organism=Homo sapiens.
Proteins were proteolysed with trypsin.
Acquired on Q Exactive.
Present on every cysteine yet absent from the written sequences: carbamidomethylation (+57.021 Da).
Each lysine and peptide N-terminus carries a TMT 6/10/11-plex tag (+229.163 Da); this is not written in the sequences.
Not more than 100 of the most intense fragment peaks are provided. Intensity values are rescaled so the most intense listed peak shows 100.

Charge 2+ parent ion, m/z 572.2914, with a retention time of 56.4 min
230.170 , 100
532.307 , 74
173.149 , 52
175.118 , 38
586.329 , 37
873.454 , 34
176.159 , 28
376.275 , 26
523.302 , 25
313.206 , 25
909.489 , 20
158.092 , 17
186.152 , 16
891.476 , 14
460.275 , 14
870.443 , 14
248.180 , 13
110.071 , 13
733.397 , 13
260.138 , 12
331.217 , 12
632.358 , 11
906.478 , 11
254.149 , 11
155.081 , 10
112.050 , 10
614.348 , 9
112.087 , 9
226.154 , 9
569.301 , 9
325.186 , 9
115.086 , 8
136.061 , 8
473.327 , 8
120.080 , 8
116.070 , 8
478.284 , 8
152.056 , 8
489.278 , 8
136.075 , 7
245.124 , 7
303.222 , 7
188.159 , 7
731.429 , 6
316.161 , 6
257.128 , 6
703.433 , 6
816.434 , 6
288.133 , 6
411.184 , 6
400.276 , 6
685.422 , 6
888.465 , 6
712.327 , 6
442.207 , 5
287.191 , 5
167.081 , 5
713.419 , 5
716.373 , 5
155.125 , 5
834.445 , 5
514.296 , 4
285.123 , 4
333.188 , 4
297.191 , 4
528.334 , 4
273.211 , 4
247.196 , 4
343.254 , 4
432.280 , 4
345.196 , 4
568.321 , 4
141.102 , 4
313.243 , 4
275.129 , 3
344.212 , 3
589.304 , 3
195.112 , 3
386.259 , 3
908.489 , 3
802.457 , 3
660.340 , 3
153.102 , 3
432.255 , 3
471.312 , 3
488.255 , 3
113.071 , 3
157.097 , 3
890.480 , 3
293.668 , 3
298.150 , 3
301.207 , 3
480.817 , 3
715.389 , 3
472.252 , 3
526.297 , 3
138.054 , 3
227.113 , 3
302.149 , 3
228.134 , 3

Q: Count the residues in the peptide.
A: Number of residues: 8.

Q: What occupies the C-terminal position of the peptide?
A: Arginine, written R.

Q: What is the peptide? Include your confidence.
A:
* T[Phospho]FPGVASR [99%]

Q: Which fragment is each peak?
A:
112.087: imm(R-NH3)
120.080: imm(F)
158.092: y1-NH3
175.118: y1
228.134: int. GVA
230.170: tag ion
245.124: y2-NH3
254.149: int. PGV
293.668: y6++
302.149: int. FPG
316.161: y3-NH3
325.186: int. PGVA
333.188: y3
411.184: b1
432.255: y4
460.275: b2-H3PO4
472.252: y5-NH3
489.278: y5
523.302: precursor-H3PO4++
568.321: y6-H2O
569.301: y6-NH3
586.329: y6
614.348: b4-H3PO4
712.327: b4
713.419: b5-H3PO4
715.389: y7-H2O
716.373: y7-NH3
733.397: y7

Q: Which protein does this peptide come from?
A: Cell division cycle-associated protein 7 (CDCA7, Q9BWT1), residues 163 to 170.